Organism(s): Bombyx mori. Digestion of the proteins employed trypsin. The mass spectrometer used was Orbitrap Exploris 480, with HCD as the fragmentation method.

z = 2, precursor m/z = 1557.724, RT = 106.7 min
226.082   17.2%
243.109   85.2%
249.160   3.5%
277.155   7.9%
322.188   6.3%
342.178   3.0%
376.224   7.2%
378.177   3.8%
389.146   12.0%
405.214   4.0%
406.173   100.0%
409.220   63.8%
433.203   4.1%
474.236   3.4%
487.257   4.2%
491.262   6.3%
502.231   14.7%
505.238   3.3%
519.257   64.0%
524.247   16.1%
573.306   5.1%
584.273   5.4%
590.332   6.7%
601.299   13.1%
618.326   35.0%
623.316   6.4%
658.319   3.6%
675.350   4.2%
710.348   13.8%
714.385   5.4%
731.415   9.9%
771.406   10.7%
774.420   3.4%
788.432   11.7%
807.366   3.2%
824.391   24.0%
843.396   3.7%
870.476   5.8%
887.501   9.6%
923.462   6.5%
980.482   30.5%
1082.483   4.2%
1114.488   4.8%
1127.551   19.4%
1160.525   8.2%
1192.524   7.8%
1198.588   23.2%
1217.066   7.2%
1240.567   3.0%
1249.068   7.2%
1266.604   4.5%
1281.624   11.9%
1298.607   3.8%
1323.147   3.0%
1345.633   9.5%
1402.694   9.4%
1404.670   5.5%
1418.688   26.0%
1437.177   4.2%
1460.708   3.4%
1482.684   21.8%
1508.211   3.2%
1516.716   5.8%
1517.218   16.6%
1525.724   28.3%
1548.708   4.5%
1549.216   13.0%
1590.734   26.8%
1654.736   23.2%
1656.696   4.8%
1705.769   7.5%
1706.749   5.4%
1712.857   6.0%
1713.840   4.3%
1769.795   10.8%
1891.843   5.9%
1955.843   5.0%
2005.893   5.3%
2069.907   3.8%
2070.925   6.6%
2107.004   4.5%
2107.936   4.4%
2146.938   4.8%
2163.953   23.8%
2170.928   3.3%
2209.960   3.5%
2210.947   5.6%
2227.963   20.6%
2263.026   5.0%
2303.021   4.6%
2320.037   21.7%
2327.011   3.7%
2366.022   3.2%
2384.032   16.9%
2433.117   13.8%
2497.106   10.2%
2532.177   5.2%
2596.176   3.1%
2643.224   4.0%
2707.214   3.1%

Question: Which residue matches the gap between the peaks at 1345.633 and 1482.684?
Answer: That is a gap of 137.051, so it matches histidine (H) (residue mass 137.059).

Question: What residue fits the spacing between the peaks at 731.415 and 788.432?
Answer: Peak-to-peak difference 57.017; matches glycine (G), residue mass 57.021.

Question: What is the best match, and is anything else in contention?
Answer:
1. NQYLVLGVGTNWN(+0.98)GDHM(+15.99)AFGVNSVDSFR | very likely

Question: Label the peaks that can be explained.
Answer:
226.082: b2-17
243.109: b2
249.160: internal YL-28
277.155: internal YL
322.188: y2
376.224: internal YLV
378.177: a3
389.146: b3-17
405.214: internal QYL
406.173: b3
409.220: y3
491.262: a4
502.231: b4-17
519.257: b4
524.247: y4
590.332: a5
601.299: b5-17
618.326: b5
623.316: y5
710.348: y6
714.385: b6-17
731.415: b6
771.406: b7-17
788.432: b7
807.366: y7-17
824.391: y7
870.476: b8-17
887.501: b8
923.462: y8
980.482: y9
1082.483: y20-64^2
1114.488: y20^2
1127.551: y10
1160.525: y22-64^2
1192.524: y22^2
1198.588: y11
1217.066: y23-64^2
1249.068: y23^2
1266.604: y24-64^2
1281.624: y12-64
1298.607: y24^2
1345.633: y12
1418.688: y13-64
1460.708: b13
1482.684: y13
1525.724: precursor-64^2
1548.708: precursor-18^2
1549.216: precursor-17^2
1590.734: y15-64
1654.736: y15
1705.769: y16-64
1891.843: y17-64
1955.843: y17
2005.893: y18-64
2163.953: y20-64
2170.928: y19
2227.963: y20
2263.026: y21-64
2320.037: y22-64
2327.011: y21
2366.022: y22-18
2384.032: y22
2433.117: y23-64
2497.106: y23
2596.176: y24